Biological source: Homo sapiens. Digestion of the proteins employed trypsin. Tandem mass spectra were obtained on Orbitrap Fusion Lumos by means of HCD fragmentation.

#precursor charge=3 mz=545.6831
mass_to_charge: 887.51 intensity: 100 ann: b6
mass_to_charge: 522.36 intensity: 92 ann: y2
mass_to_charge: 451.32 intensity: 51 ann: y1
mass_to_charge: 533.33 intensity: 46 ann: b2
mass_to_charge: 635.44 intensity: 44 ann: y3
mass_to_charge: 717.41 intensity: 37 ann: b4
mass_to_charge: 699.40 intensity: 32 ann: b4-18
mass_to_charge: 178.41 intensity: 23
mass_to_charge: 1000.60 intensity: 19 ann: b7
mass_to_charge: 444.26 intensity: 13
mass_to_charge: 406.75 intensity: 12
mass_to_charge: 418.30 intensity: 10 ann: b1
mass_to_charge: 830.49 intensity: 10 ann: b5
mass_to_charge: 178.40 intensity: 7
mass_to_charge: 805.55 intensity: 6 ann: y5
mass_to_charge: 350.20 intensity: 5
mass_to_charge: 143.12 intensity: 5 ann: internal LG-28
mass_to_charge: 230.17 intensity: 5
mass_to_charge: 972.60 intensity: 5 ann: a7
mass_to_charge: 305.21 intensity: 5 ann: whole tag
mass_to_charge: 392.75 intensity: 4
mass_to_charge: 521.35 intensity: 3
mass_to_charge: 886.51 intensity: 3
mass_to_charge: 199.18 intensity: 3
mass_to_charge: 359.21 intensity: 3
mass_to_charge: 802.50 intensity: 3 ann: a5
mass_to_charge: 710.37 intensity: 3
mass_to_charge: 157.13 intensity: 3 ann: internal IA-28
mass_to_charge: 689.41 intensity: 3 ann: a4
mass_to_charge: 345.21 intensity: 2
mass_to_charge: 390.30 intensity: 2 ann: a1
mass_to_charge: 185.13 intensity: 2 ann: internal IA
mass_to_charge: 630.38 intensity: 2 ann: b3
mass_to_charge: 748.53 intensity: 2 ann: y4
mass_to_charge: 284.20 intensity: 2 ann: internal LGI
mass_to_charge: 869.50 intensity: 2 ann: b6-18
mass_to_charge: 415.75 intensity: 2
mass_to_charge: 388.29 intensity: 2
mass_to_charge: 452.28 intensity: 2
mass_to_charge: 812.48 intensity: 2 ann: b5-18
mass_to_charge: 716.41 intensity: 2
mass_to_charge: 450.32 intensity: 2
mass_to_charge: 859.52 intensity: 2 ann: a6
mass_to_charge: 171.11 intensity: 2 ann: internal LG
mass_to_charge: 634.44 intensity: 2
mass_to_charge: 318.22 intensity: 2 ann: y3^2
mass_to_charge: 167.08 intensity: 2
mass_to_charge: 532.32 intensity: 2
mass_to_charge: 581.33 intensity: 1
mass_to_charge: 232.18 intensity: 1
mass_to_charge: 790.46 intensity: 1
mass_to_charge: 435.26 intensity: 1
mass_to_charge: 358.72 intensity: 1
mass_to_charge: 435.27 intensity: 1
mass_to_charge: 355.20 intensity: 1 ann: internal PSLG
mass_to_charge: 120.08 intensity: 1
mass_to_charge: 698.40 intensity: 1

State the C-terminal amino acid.
K = lysine.

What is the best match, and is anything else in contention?
1. (tmtpro)-IDPSLGIIAK(tmtpro) (prob. 0.99)

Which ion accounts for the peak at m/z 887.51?
The identity of the m/z 887.51 peak is b6: the first 6 residues (IDPSLG), charge 1+.

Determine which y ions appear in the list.
y1, y2, y3, y4 and y5.

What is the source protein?
Carnitine O-palmitoyltransferase 1, liver isoform (CPT1A, P50416), residues 77 to 86.